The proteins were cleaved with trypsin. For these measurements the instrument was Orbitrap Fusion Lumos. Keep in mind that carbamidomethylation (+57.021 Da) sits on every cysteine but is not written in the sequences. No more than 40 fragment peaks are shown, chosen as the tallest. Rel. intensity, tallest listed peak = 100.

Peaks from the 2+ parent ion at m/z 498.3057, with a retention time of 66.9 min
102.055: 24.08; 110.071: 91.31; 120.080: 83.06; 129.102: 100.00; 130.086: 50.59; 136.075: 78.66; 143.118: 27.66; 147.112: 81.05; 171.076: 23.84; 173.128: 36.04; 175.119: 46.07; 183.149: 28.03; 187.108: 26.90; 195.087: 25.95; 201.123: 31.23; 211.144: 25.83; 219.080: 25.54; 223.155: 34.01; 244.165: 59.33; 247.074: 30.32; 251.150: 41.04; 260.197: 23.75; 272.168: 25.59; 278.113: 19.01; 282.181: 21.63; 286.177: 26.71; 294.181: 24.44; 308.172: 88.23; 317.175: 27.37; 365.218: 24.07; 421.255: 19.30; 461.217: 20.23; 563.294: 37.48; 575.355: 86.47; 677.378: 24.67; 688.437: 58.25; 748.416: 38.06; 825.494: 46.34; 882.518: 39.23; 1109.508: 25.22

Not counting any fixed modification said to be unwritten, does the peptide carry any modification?
Negative.

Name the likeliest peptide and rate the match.
#1 LGHLPLAFK - 0.99

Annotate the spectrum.
110.071 = H immonium, 120.080 = F immonium, 129.102 = y1-H2O, 130.086 = y1-NH3, 143.118 = a2, 147.112 = y1, 183.149 = internal-LP-CO, 195.087 = internal-GH, 211.144 = internal-LP, 223.155 = internal-HL-CO, 251.150 = internal-HL, 282.181 = internal-PLA, 294.181 = y2, 308.172 = b3, 365.218 = y3, 421.255 = b4, 575.355 = y5, 688.437 = y6, 825.494 = y7, 882.518 = y8

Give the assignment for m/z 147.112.
What appears at m/z 147.112 is y1, namely the last residue (K), charge 1+.